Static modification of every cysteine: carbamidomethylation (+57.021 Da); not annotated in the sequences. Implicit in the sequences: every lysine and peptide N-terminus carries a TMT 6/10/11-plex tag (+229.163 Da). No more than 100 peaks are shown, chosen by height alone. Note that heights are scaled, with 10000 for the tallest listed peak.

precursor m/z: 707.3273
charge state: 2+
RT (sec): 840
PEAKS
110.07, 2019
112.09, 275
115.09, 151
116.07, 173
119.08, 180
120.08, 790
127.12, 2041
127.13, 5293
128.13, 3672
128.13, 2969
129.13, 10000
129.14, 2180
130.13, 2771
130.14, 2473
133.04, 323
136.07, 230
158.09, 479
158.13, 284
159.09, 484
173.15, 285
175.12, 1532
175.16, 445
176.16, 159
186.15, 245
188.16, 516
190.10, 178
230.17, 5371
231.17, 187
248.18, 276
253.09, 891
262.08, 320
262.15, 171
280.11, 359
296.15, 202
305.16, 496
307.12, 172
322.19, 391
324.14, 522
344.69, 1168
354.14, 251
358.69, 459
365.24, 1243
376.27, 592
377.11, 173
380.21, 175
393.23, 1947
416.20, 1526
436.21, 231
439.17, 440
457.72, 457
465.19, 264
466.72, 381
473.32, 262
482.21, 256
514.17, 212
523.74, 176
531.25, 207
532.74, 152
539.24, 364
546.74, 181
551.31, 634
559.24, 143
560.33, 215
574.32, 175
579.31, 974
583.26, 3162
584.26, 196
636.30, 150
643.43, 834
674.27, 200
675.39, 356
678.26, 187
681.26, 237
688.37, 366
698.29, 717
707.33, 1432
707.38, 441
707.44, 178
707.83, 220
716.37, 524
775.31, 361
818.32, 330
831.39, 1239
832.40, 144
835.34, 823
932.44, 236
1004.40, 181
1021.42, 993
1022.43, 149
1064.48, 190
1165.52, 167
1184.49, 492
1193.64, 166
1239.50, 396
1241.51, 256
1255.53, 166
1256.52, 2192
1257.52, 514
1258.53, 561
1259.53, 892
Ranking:
1) YWHDTCFR: very high, 99%
Modified residues: only the fixed ones
Share of listed intensity explained: 80%
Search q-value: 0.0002
Interpreted peaks: 110.07 (imm H), 112.09 (imm R-17), 120.08 (imm F), 127.12 (reporter), 127.13 (reporter), 128.13 (reporter), 128.13 (reporter), 129.13 (reporter), 129.14 (reporter), 130.13 (reporter), 130.14 (reporter), 133.04 (imm C(cam)), 136.07 (imm Y), 158.09 (y1-17), 159.09 (imm W), 175.12 (y1), 230.17 (intact tag), 231.17 (intact tag+i), 253.09 (HD internal), 262.08 (TC internal), 296.15 (WH-28 internal), 305.16 (y2-17), 322.19 (y2), 324.14 (WH internal), 354.14 (HDT internal), 365.24 (a1), 377.11 (DTC internal), 393.23 (b1), 416.20 (b4(2+)), 439.17 (WHD internal), 457.72 (b5-18(2+)), 465.19 (y3-17), 466.72 (b5(2+)), 482.21 (y3), 514.17 (HDTC internal), 546.74 (b6(2+)), 551.31 (a2), 579.31 (b2), 583.26 (y4), 584.26 (y4+i), 681.26 (y5-17), 688.37 (a3), 698.29 (y5), 707.33 (prec(2+)), 707.83 (prec(2+)+i), 716.37 (b3), 818.32 (y6-17), 831.39 (b4), 832.40 (b4+i), 835.34 (y6), 932.44 (b5), 1004.40 (y7-17), 1021.42 (y7), 1022.43 (y7+i)

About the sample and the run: Protease: trypsin. Fragmented by HCD.